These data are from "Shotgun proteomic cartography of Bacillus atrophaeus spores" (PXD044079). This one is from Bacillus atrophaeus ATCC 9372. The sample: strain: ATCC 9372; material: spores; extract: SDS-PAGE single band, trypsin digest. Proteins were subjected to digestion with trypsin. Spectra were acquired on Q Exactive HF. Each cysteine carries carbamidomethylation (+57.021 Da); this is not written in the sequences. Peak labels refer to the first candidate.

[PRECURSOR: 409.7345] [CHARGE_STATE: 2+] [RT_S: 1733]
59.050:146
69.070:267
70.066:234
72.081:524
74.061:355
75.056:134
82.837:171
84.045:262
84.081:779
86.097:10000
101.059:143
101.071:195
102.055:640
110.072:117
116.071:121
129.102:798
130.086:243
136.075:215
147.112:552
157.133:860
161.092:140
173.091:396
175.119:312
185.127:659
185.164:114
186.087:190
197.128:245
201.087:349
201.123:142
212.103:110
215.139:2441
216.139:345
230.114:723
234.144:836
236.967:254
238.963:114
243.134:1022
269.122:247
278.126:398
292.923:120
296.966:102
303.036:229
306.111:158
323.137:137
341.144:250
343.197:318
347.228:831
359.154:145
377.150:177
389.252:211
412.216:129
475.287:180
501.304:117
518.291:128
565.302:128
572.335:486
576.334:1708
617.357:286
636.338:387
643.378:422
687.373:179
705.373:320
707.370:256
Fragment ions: imm(T) at 74.061 | imm(E-H2O) at 84.045 | imm(K-NH3) at 84.081 | imm(L/I) at 86.097 | imm(Q) at 101.071 | imm(E) at 102.055 | y1-H2O at 129.102 | y1-NH3 at 130.086 | y1 at 147.112 | internal-LS at 201.123 | internal-TQ-H2O at 212.103 | a2 at 215.139 | internal-TQ at 230.114 | y2 at 234.144 | b2 at 243.134 | internal-ETQ-H2O at 341.144 | y3 at 347.228 | internal-ETQ at 359.154 | y4 at 475.287 | y5 at 576.334 | y6 at 705.373
Putative peptide: LETQLSK
P(correct): 0.99
PTMs: none
Formula: C35H63N9O13
Calculated monoisotopic mass: 817.4545 Da
Intensity explained: 68%
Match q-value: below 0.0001
From protein: Acyl-CoA dehydrogenase (BATR1942_02810, A0ABM5LUK9)
Observed mass: 817.454 Da
Order taken from the database: none
Looks chimeric with: IAASM(+15.99)ALK, 2+, precursor 410.73. Ions: b2 at 185.127 | b4 at 343.197 | y5 at 565.302 | y6 at 636.338 | y7 at 707.370